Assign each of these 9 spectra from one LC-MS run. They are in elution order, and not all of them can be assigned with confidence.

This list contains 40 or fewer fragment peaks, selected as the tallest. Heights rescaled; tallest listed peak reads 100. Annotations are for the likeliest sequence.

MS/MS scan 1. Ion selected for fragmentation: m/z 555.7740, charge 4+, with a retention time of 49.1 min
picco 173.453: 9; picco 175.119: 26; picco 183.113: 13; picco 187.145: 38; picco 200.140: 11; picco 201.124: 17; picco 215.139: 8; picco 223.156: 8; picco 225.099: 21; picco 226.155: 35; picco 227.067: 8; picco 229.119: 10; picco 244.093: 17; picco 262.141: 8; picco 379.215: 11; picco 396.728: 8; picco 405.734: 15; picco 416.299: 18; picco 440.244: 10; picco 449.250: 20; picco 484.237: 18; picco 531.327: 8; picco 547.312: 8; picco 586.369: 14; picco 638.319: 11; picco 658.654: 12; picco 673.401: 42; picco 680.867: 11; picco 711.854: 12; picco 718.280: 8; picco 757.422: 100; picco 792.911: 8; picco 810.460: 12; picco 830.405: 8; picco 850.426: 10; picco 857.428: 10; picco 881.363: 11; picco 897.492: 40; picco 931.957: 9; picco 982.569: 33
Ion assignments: y1 (175.119), y3-NH3++ (200.140), a2 (201.124), int(SH) (225.099), int(PK) (226.155), b2 (229.119), int(DQ) (244.093), y6++ (379.215), y3 (416.299), y4 (531.327), y11++ (680.867), y6 (757.422), y13++ (792.911), y14++ (850.426), y15++ (931.957), y8 (982.569)
Peptide call: LDQYDSHSYQPKPEDIKR as its M+1 isotope (98%)
Modifications: none
Chemical formula: C97H147N27O33
Taxon: Fusobacterium nucleatum

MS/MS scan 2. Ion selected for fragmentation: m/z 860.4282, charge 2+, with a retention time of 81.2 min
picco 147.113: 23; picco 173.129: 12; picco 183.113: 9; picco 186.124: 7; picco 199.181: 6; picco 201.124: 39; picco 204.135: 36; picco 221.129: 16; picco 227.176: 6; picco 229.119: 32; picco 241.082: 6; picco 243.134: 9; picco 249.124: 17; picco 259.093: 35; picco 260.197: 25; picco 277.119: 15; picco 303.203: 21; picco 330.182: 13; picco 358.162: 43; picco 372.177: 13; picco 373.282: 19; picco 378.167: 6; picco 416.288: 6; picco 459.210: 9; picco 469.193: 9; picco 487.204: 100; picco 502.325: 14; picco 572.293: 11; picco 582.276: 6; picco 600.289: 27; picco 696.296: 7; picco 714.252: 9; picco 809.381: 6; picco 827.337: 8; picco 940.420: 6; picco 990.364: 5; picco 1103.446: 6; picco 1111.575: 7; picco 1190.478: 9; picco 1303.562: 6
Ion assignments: y1 (147.113), a2 (173.129), b2-H2O (183.113), y2-H2O (186.124), b2 (201.124), y2 (204.135), y3 (303.203), b3-H2O (330.182), int(TFE) (378.167), y4 (416.288), y10 (1111.575), b10 (1190.478), b11 (1303.562)
Peptide call: VTFEMDSNHELIVGK as its M+1 isotope (99%)
Modifications: none
Chemical formula: C75H119N19O25S
Taxon: Fusobacterium nucleatum

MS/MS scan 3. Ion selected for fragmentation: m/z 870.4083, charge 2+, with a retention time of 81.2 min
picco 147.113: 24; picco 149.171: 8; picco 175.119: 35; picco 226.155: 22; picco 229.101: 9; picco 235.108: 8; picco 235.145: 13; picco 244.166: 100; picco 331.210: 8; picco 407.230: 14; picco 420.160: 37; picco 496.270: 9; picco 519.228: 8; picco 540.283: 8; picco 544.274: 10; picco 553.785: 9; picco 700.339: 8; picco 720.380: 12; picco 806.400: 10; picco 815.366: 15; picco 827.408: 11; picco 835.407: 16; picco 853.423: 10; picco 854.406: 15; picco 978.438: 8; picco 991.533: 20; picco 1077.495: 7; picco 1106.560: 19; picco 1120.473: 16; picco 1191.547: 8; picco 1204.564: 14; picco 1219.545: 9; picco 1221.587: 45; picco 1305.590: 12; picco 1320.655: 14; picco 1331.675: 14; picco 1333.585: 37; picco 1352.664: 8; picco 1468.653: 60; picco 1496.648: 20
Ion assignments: y1 (147.113), y2-H2O (226.155), a2 (229.101), y2 (244.166), y3 (407.230), b3 (420.160), y8++ (496.270), b4 (519.228), y9++ (553.785), y8 (991.533), y9 (1106.560), b9 (1120.473), a10 (1191.547), y10-NH3 (1204.564), b10 (1219.545), y10 (1221.587), a11 (1305.590), y11 (1320.655), b11 (1333.585), a12 (1468.653), b12 (1496.648)
Peptide call: C[Pyro-carbamidomethyl]LYVDDTNRVNYPK (70%); alternatively something unlisted (30%)

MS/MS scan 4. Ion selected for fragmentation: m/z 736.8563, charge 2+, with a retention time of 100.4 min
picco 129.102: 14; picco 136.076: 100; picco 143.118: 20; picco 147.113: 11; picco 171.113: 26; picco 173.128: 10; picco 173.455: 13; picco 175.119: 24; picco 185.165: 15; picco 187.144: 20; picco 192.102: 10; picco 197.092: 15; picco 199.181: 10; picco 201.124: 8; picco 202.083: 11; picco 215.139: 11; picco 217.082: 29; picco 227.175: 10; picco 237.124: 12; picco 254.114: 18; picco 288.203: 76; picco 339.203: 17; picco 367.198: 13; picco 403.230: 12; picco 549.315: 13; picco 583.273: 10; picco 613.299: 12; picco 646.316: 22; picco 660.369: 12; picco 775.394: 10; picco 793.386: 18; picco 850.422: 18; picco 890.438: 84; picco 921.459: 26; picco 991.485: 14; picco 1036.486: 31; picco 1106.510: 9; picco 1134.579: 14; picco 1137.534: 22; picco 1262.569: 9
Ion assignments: y1 (175.119), b2 (197.092), b3 (254.114), y2 (288.203), a4 (339.203), b4 (367.198), y3 (403.230), b6 (583.273), y6 (646.316), y7 (793.386), y8 (890.438), y9 (991.485), y10 (1106.510)
Peptide call: VN[Ammonia-loss]GLDTPFGADDIR (75%); alternatively something unlisted (25%)

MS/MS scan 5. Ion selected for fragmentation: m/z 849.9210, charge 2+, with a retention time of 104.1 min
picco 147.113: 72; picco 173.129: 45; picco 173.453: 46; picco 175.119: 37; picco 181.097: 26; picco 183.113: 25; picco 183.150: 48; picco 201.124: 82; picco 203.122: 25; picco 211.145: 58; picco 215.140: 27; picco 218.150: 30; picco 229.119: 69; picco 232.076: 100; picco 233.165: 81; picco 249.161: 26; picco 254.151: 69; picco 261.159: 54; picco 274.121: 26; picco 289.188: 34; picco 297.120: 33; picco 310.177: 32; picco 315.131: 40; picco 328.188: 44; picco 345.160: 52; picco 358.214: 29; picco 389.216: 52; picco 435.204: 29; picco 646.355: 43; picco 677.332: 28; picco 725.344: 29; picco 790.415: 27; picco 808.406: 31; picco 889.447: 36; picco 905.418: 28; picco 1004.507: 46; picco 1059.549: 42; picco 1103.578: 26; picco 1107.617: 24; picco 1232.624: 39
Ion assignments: y1 (147.113), b2 (232.076), y2 (261.159), b3 (345.160), y4 (389.216), y7 (646.355), y10 (889.447), y12 (1059.549)
Peptide call: AC[Carbamidomethyl]LFFGLGADGTVGANK as its M+1 isotope (99%)
Modifications: carbamidomethylation on C2
Chemical formula: C75H116N20O23S
Taxon: Fusobacterium nucleatum

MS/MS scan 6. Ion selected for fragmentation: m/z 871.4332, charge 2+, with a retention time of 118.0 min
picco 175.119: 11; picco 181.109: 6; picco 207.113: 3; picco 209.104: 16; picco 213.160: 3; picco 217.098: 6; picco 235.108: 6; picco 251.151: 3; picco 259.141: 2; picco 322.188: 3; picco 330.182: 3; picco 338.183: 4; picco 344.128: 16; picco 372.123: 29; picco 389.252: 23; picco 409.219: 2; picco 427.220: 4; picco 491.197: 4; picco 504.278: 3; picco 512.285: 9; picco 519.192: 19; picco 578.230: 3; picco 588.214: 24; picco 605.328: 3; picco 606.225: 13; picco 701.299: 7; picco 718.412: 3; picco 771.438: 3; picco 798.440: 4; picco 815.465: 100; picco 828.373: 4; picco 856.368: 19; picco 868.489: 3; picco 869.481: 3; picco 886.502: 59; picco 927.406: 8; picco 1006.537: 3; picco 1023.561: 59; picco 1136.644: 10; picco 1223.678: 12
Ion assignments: y1 (175.119), int(HA-CO) (181.109), int(FS-CO) (207.113), int(HA) (209.104), int(FS-H2O) (217.098), int(FS) (235.108), int(IH) (251.151), y2-NH3 (259.141), int(IHA) (322.188), int(SIH) (338.183), a3 (344.128), b3 (372.123), y3 (389.252), int(SIHA) (409.219), int(PLTD) (427.220), a4 (491.197), y4 (504.278), y9++ (512.285), b4 (519.192), a5 (578.230), b5-H2O (588.214), y5 (605.328), b5 (606.225), b6-H2O (701.299), y6 (718.412), y7-NH3 (798.440), y7 (815.465), a7 (828.373), b7 (856.368), y8-H2O (868.489), y8-NH3 (869.481), y8 (886.502), b8 (927.406), y9-NH3 (1006.537), y9 (1023.561), y10 (1136.644), y11 (1223.678)
Peptide call: C[Pyro-carbamidomethyl]DIFSIHAPLTDLTR (70%); alternatively something unlisted (30%)

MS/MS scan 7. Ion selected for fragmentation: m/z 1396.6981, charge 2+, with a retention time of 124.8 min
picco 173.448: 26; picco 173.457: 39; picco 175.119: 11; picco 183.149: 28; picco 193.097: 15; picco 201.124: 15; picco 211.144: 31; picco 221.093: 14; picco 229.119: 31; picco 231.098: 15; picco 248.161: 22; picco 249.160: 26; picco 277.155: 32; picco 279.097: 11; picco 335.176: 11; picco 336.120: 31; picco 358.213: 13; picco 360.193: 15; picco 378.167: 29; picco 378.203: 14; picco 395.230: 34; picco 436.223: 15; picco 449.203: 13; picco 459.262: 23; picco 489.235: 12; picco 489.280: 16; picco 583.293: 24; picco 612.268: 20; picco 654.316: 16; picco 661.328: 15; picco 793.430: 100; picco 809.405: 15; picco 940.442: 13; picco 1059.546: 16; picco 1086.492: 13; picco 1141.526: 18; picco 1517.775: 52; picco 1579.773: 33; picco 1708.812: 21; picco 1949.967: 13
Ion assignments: y2 (248.161), a2 (249.160), b2 (277.155), b3-H2O (360.193), int(TEF) (378.167), b3 (378.203), y3 (395.230), b4-H2O (489.235), b5 (654.316), y7 (809.405), y8 (940.442), y10 (1141.526), y14 (1579.773)
Peptide call: YLTEFMVSLKPLVESNMGEEVFTK as its M+1 isotope (90%)
Modifications: none
Chemical formula: C127H199N27O39S2
Taxon: Fusobacterium nucleatum

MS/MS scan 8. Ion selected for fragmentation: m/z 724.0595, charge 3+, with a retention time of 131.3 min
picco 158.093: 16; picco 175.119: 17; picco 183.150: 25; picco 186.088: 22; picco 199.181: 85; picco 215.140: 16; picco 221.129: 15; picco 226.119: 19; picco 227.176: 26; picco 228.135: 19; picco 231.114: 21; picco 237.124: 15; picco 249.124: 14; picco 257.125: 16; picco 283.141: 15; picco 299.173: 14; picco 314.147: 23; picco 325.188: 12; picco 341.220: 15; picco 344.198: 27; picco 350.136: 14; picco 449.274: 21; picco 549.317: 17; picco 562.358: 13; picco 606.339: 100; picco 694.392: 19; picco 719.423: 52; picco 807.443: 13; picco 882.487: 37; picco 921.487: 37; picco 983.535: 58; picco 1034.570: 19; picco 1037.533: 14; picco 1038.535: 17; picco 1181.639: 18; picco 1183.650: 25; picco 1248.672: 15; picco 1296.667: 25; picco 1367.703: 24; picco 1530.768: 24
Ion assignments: a2 (199.181), b2 (227.176), int(AGV) (228.135), int(NAA) (257.125), int(INA) (299.173), int(NAAG) (314.147), b3 (341.220), int(YAD) (350.136), y4 (449.274), y5 (562.358), y7 (807.443), y8 (921.487), y9 (1034.570), y10 (1181.639), b12 (1248.672), y11 (1296.667), y12 (1367.703), y13 (1530.768)
Peptide call: LINAAGVYADFINNMLSSKK as its M+1 isotope (90%)
Modifications: none
Chemical formula: C97H157N25O29S
Taxon: Fusobacterium nucleatum

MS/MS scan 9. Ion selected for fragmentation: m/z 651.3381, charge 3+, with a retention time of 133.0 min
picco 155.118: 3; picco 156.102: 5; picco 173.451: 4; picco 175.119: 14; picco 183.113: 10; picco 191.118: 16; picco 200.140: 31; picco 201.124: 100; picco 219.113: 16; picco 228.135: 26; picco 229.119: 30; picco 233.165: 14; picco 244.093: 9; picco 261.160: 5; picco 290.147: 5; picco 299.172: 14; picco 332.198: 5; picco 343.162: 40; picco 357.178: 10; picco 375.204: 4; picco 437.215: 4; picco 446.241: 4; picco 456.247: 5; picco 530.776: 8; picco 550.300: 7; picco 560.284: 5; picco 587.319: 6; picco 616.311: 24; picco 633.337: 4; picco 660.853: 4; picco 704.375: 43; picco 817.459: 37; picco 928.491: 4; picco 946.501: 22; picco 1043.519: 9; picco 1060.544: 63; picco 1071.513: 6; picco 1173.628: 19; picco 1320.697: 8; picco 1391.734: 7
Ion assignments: y1 (175.119), a2 (200.140), b2 (228.135), y2 (290.147), y7 (817.459), y8-H2O (928.491), y8 (946.501)
Peptide call: INITSLNSYEVKKDGDR (25%); alternatively ENNEAAKKAYTEIINNK as its M+2 isotope (25%); alternatively something unlisted (50%)
More than one peptide fits the precursor and some of the fragments.

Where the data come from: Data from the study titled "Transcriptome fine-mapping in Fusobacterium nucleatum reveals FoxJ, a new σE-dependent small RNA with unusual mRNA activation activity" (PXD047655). The sample was prepared from Fusobacterium nucleatum subsp. nucleatum ATCC 23726. Proteins were cut into peptides with trypsin. Fragment spectra were generated by HCD and measured on Orbitrap Fusion.